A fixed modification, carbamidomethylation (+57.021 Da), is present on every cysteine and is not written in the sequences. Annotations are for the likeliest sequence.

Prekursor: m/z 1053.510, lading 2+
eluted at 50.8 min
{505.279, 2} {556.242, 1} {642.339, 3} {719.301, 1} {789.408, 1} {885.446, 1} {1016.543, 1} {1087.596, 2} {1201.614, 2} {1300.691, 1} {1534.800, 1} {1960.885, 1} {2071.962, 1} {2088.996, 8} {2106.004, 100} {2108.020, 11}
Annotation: y4 505.279; y5 642.339; y6 789.408; y8 1016.543; y10 1201.614; y11 1300.691; y13 1534.800; b6 719.301; p 2106.004
Peptide call: YSSSFFSVNANLFHMNLK
Probability correct: 0.90
Mods: none
Chemical formula: C97H140N24O27S
Calculated monoisotopic mass: 2105.0040 Da
Cleavages seen: 8 of 17
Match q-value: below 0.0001
Taxon: Flavobacterium johnsoniae
Observed mass: 2105.005 Da
Order taken from the database: Y1-F5, N9-A10, N11-L12, M15-K18

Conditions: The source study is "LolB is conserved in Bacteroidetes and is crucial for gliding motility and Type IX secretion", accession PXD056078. Taxon: Flavobacterium johnsoniae. Peptides were generated by digestion with trypsin. The mass spectrometer was timsTOF Pro.